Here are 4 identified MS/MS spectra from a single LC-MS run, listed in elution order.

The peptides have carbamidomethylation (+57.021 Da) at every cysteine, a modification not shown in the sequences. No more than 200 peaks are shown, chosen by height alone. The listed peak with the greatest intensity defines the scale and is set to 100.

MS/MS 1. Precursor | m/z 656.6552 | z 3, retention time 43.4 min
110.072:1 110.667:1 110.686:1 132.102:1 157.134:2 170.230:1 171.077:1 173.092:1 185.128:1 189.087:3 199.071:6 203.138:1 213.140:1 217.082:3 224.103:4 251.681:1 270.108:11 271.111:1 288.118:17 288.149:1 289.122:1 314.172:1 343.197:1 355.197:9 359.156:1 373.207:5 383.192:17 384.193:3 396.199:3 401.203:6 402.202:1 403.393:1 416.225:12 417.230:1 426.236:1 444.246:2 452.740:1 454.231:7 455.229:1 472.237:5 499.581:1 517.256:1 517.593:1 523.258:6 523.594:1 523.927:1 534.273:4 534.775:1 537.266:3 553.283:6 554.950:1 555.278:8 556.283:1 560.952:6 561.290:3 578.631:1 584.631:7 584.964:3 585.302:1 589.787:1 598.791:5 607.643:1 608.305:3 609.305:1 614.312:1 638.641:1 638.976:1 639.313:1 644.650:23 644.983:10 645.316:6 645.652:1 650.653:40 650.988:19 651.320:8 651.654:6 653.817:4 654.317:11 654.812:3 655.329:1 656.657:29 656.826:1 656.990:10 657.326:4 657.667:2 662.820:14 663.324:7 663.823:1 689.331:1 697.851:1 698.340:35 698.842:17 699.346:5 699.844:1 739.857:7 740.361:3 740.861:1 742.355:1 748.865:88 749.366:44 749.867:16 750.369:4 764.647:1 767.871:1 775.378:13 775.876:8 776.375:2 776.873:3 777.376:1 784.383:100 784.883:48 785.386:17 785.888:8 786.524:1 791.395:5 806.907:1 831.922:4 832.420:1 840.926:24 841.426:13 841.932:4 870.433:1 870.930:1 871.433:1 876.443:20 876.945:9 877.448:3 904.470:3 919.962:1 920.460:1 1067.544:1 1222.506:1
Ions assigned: 416.225 is y4; 553.283 is y5 +H; 791.395 is y7 +HT; 396.199 is y7²⁺; 904.470 is y8 +L; 452.740 is y8²⁺; 1067.544 is y9 +Y; 534.273 is y9²⁺; 598.791 is y10²⁺ +Q(deam); 662.820 is y11²⁺ +Q; 698.340 is y12²⁺ +A; 748.865 is y13²⁺ +T; 784.383 is y14²⁺ +A; 840.926 is y15²⁺ +L; 560.952 is y15³⁺; 876.443 is y16²⁺ +A; 584.631 is y16³⁺; 919.962 is y17²⁺ +S; 217.082 is b2 +ES; 288.118 is b3 +A; 401.203 is b4 +L; 472.237 is b5 +A; 589.787 is y10-H2O²⁺; 653.817 is y11-H2O²⁺; 689.331 is y12-H2O²⁺; 739.857 is y13-H2O²⁺; 775.378 is y14-H2O²⁺; 831.922 is y15-H2O²⁺; 199.071 is b2-H2O; 270.108 is b3-H2O; 383.192 is b4-H2O; 454.231 is b5-H2O; 555.278 is b6-H2O; 767.871 is b14-H2O²⁺; 189.087 is a2; 373.207 is a4; 444.246 is a5; 650.653 is parent-H2O³⁺; 656.657 is parent³⁺; 157.134 is internal AL-CO; 173.092 is internal AT; 185.128 is internal AL; 343.197 is internal SALA; 110.072 is imm. H; 271.111 is b3-H2O+i; 289.122 is b3+i; 384.193 is b4-H2O+i; 417.230 is y4+i; 455.229 is b5-H2O+i; 534.775 is y9²⁺+i; 556.283 is b6-H2O+i; 561.290 is y15³⁺+i; 584.964 is y16³⁺+i; 585.302 is y16³⁺+2i; 650.988 is parent-H2O³⁺+i; 651.320 is parent-H2O³⁺+2i; 651.654 is parent-H2O³⁺+3i; 656.990 is parent³⁺+i; 657.326 is parent³⁺+2i; 657.667 is parent³⁺+3i; 663.324 is y11²⁺+i; 663.823 is y11²⁺+2i; 698.842 is y12²⁺+i; 699.346 is y12²⁺+2i; 699.844 is y12²⁺+3i; 740.361 is y13-H2O²⁺+i; 740.861 is y13-H2O²⁺+2i; 749.366 is y13²⁺+i; 749.867 is y13²⁺+2i; 750.369 is y13²⁺+3i; 775.876 is y14-H2O²⁺+i; 776.375 is y14-H2O²⁺+2i; 776.873 is y14-H2O²⁺+3i; 784.883 is y14²⁺+i; 785.386 is y14²⁺+2i; 785.888 is y14²⁺+3i; 832.420 is y15-H2O²⁺+i; 841.426 is y15²⁺+i; 841.932 is y15²⁺+2i; 876.945 is y16²⁺+i; 877.448 is y16²⁺+2i; 920.460 is y17²⁺+i
Putative IDs:
* ESALATAQQ(deam)YLHTHPSGR | 0.85
* ESALATAQ(deam)QYLHTHPSGR | 0.10
Too few site-determining ions to place the modification firmly.
Error: -3.0 ppm | Source protein: Advillin (AVIL, O75366)

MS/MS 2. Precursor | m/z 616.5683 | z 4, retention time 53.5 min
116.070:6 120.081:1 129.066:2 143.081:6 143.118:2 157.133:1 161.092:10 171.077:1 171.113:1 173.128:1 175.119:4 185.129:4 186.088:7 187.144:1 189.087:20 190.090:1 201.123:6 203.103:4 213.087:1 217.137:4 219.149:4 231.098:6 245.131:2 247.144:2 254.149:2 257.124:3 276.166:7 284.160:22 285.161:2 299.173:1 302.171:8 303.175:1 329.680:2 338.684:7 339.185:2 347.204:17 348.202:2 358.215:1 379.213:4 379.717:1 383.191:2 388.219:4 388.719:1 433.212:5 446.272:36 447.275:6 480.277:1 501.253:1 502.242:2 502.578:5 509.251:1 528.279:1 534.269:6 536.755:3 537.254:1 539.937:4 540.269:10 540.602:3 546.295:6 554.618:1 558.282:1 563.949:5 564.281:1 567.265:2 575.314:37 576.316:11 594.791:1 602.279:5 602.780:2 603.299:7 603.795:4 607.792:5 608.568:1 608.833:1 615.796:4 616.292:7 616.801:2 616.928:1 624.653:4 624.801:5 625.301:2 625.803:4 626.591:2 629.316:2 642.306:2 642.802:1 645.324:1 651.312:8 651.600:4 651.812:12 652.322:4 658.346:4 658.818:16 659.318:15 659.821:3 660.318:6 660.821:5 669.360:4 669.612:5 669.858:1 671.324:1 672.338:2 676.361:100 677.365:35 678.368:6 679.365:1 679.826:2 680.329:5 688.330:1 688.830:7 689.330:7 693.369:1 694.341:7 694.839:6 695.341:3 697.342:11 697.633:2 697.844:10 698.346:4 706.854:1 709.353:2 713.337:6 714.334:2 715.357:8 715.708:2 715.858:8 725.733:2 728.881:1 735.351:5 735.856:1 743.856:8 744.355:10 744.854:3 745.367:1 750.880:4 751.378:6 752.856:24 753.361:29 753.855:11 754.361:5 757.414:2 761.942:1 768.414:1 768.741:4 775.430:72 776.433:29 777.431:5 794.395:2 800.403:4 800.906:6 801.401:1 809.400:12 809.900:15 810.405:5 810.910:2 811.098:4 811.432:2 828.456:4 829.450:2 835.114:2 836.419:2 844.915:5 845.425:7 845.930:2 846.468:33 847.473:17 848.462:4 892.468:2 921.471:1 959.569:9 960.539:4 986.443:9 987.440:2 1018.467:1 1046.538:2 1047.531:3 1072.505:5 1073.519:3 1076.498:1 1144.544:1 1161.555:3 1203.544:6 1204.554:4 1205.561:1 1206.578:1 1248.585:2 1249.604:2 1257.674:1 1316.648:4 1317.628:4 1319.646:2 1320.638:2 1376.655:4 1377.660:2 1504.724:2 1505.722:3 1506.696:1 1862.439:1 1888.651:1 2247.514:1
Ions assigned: 175.119 is y1 +R; 276.166 is y2 +T; 347.204 is y3 +A; 446.272 is y4 +V; 575.314 is y5 +E; 676.361 is y6 +T; 338.684 is y6²⁺; 775.430 is y7 +V; 388.219 is y7²⁺; 846.468 is y8 +A; 480.277 is y9²⁺ +L; 189.087 is b2 +ST; 302.171 is b3 +I; 433.212 is b4 +M; 546.295 is b5 +L; 709.353 is b6 +Y; 1046.538 is b9 +HIS; 1161.555 is b10 +D; 1248.585 is b11 +S; 624.801 is b11²⁺; 1376.655 is b13 +AG; 688.830 is b13²⁺; 752.856 is b14²⁺ +Q; 809.400 is b15²⁺ +L; 844.915 is b16²⁺ +A; 558.282 is y5-NH3; 658.346 is y6-H2O; 329.680 is y6-H2O²⁺; 757.414 is y7-H2O; 379.213 is y7-H2O²⁺; 828.456 is y8-H2O; 800.906 is y16-NH3²⁺; 171.077 is b2-H2O; 284.160 is b3-H2O; 528.279 is b5-H2O; 651.312 is b12-H2O²⁺; 679.826 is b13-H2O²⁺; 743.856 is b14-H2O²⁺; 161.092 is a2; 129.066 is internal AG; 143.118 is internal AV-CO; 157.133 is internal LA-CO; 171.113 is internal AV; 173.128 is internal IS-CO; 185.129 is internal LA; 186.088 is internal GQ; 201.123 is internal IS; 203.103 is internal TE-CO; 213.087 is internal TE-H2O; 217.137 is internal IM-CO; 231.098 is internal TE; 245.131 is internal IM; 257.124 is internal AGQ; 299.173 is internal GQL; 358.215 is internal IML; 190.090 is b2+i; 285.161 is b3-H2O+i; 303.175 is b3+i; 339.185 is y6²⁺+i; 379.717 is y7-H2O²⁺+i; 388.719 is y7²⁺+i; 447.275 is y4+i; 576.316 is y5+i; 625.301 is b11²⁺+i; 651.812 is b12-H2O²⁺+i; 677.365 is y6+i; 678.368 is y6+2i; 679.365 is y6+3i; 689.330 is b13²⁺+i; 744.355 is b14-H2O²⁺+i; 744.854 is b14-H2O²⁺+2i; 753.361 is b14²⁺+i; 776.433 is y7+i; 777.431 is y7+2i; 801.401 is y16-NH3²⁺+i; 809.900 is b15²⁺+i; 810.405 is b15²⁺+2i; 810.910 is b15²⁺+3i; 847.473 is y8+i; 1377.660 is b13+i
Putative IDs:
* STIMLYHISDSAGQLAVTEVATR | 0.99
Error: -1.4 ppm | Source protein: Advillin (AVIL, O75366)

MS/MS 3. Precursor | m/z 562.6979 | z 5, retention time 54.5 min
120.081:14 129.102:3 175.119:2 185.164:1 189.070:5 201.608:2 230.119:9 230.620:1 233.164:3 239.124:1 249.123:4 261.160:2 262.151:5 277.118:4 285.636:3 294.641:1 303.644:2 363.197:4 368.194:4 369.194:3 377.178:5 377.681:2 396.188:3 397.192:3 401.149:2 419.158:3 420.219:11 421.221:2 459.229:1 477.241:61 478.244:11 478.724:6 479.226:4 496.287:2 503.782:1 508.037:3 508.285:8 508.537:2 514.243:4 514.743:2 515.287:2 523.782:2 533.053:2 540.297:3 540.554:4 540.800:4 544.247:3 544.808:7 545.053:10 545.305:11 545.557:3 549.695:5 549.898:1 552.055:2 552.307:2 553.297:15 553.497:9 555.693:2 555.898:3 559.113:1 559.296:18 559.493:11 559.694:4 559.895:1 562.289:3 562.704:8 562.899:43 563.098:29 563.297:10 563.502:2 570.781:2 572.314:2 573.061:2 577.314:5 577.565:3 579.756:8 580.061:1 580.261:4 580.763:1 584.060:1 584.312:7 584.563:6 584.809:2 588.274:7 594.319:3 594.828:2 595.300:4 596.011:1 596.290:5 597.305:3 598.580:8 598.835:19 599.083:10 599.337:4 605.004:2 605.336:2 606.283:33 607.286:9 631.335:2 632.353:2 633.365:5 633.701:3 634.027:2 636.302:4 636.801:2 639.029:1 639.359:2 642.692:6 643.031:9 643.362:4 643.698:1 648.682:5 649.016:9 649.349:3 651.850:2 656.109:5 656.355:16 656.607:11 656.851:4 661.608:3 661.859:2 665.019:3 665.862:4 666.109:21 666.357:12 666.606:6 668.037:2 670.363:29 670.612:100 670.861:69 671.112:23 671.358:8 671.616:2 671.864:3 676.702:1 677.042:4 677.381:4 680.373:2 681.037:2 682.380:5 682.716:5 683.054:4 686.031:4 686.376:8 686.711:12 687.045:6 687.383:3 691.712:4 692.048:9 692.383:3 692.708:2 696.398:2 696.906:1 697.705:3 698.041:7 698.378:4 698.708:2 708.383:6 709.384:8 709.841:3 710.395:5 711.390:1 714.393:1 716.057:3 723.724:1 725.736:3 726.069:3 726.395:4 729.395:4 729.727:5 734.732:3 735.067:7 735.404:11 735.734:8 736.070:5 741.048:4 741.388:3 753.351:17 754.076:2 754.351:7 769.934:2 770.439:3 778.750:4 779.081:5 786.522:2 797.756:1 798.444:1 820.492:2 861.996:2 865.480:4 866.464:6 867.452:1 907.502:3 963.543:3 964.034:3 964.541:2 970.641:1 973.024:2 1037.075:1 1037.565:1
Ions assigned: 175.119 is y1 +R; 262.151 is y2 +S; 363.197 is y3 +T; 420.219 is y4 +G; 477.241 is y5 +G; 239.124 is y5²⁺; 606.283 is y6 +E; 303.644 is y6²⁺; 753.351 is y7 +F; 377.178 is y7²⁺; 632.353 is y12²⁺; 696.398 is y13²⁺ +K; 769.934 is y14²⁺ +F; 861.996 is y16²⁺ +AI; 189.070 is b2 +MG; 419.158 is b4 +TE; 478.724 is b8²⁺; 544.247 is b9²⁺ +M; 579.756 is b10²⁺ +A; 636.302 is b11²⁺ +I; 709.841 is b12²⁺ +F; 648.682 is b17³⁺; 686.376 is b18³⁺ +I; 735.404 is b19³⁺ +F; 201.608 is y4-H2O²⁺; 459.229 is y5-H2O; 230.119 is y5-H2O²⁺; 588.274 is y6-H2O; 294.641 is y6-H2O²⁺; 401.149 is b4-H2O; 396.188 is b7-H2O²⁺; 559.296 is parent-NH3⁵⁺; 120.081 is imm. F; 230.620 is y5-H2O²⁺+i; 377.681 is y7²⁺+i; 421.221 is y4+i; 478.244 is y5+i; 479.226 is b8²⁺+i; 559.493 is parent-NH3⁵⁺+i; 559.694 is parent-NH3⁵⁺+2i; 559.895 is parent-NH3⁵⁺+3i; 580.261 is b10²⁺+i; 580.763 is b10²⁺+2i; 607.286 is y6+i; 636.801 is b11²⁺+i; 649.016 is b17³⁺+i; 649.349 is b17³⁺+2i; 686.711 is b18³⁺+i; 687.045 is b18³⁺+2i; 687.383 is b18³⁺+3i; 696.906 is y13²⁺+i; 735.734 is b19³⁺+i; 736.070 is b19³⁺+2i; 754.351 is y7+i; 770.439 is y14²⁺+i
Putative IDs:
* MGTEPRHFMAIFKGKLVIFEGGTSR | 0.99
Error: -1.3 ppm | Source protein: Advillin (AVIL, O75366)

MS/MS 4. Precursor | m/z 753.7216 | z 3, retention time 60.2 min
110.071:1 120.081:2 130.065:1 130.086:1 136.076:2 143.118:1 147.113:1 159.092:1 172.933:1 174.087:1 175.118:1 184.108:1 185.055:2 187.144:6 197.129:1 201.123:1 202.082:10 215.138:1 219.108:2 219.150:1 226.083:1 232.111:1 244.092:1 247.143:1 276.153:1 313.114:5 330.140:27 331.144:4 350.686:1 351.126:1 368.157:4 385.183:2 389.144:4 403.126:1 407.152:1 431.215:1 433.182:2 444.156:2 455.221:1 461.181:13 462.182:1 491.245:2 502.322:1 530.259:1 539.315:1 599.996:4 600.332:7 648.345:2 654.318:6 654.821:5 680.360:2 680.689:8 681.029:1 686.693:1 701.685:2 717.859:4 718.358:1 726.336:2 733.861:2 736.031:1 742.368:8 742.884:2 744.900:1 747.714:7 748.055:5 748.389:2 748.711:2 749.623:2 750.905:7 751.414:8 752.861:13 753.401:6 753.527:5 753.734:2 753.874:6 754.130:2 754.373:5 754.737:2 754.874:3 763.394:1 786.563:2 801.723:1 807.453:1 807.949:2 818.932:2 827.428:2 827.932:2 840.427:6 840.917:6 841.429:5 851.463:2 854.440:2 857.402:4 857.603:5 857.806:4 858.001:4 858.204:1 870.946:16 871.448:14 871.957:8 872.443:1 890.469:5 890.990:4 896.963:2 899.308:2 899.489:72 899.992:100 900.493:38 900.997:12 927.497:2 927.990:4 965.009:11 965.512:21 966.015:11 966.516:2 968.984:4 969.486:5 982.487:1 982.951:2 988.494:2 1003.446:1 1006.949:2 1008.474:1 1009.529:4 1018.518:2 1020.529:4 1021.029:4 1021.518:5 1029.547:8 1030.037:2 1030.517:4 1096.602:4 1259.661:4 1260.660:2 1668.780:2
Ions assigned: 147.113 is y1 +K; 276.153 is y2 +E; 502.322 is y4 +LL; 1096.602 is y10; 1259.661 is y11 +Y; 750.905 is y14²⁺ +GAL; 807.453 is y15²⁺ +L; 899.489 is y17²⁺ +PS; 965.009 is y18²⁺ +M; 202.082 is b2 +SN; 330.140 is b3 +Q; 461.181 is b4 +M; 130.086 is y1-NH3; 1020.529 is y19-NH3²⁺; 185.055 is b2-NH3; 313.114 is b3-NH3; 444.156 is b4-NH3; 174.087 is a2; 747.714 is parent-NH3³⁺; 539.315 is internal PSLGAL; 110.071 is imm. H; 136.076 is imm. Y; 331.144 is b3+i; 462.182 is b4+i; 807.949 is y15²⁺+i; 899.992 is y17²⁺+i; 900.493 is y17²⁺+2i; 900.997 is y17²⁺+3i; 965.512 is y18²⁺+i; 966.015 is y18²⁺+2i; 966.516 is y18²⁺+3i; 1021.029 is y19-NH3²⁺+i; 1260.660 is y11+i
Putative IDs:
* SNQMPSLGALYSAEHGLLLEK via the M+1 peak | 0.90
Source protein: DNA polymerase epsilon catalytic subunit A (POLE, Q07864)

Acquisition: The sample analysed here came from Homo sapiens. Protein cleavage by trypsin. Tandem mass spectra were obtained by HCD.